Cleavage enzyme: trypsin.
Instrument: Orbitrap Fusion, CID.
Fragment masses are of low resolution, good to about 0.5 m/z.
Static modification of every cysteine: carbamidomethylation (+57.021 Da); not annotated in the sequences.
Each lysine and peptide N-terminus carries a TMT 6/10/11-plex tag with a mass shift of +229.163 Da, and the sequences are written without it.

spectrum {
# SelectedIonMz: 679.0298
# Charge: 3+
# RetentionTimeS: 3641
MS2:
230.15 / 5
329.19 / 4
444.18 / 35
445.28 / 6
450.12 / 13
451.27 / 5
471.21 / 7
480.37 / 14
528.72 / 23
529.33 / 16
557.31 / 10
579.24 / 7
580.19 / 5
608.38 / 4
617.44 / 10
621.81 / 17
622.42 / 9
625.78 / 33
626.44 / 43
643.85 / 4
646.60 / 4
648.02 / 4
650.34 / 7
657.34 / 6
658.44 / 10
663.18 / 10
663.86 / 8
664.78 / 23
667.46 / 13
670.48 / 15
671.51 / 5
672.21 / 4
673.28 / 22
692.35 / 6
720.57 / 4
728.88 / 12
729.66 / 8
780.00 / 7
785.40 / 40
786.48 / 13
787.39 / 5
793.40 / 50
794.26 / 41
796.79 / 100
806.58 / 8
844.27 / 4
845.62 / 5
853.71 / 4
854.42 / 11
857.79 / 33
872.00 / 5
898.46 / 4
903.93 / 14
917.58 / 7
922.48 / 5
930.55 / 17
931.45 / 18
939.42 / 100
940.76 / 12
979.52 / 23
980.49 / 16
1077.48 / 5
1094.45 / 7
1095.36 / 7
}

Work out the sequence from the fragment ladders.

Taking the precursor at m/z 679.0298 with its charge of 3+, we get a neutral mass of 2034.068 Da.

Here is the y series, read from the C-terminus and starting from water plus a proton (19.018):
y 450.12: +431.10 = residues not identified by this step
y 579.24: +129.12 = E
y 692.35: +113.11 = L/I
y 793.40: +101.05 = T
y 922.48: +129.08 = E
y 979.52: +57.04 = G
y 1094.45: +114.93 = D
Going from the last y ion to the whole peptide (MH+): 940.62 = residues not identified by this step

b ladder, read from the N-terminal end, beginning with a proton (1.007):
b1 329.19: +328.18 = V with the terminal +229.16
b2 444.18: +114.99 = D
b4 670.48: +226.30 = a gap that could be E + P, or L/I + L/I
b5 785.40: +114.92 = D

b 785.40 plus y 1094.45 differs from the neutral mass plus two protons by 156.23 = R

So far the sequence reads VD<226.30>DRDGETLE<431.10>, with masses in place of the unread parts. I and L are not distinguished.

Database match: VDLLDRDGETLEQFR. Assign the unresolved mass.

LL weighs 226.168, for the gap of 226.30.
QFR weighs 431.228, for the gap of 431.10.
Its calculated mass is 2034.058 Da, and the precursor gives 2034.068.

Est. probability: 0.99
Peak assignments: y3 450.12, y4 579.24, y5 692.35, y6 793.40, y7 922.48, y8 979.52, y9 1094.45, y10 2+ 625.78, y13 2+ 796.79, y14 2+ 854.42, b1 329.19, b2 444.18, b4 670.48, b5 785.40, b6 2+ 471.21, b7 2+ 528.72, b9 2+ 621.81, b11 2+ 728.88, b13 2+ 857.79, b14 2+ 931.45, y9-NH3 1077.48, b3 or b8 2+ 557.31, precursor-H2O 3+ 673.28, b2 13C 445.28, y3 13C 451.27, b4 13C 671.51, b5 13C 786.48, y8 13C 980.49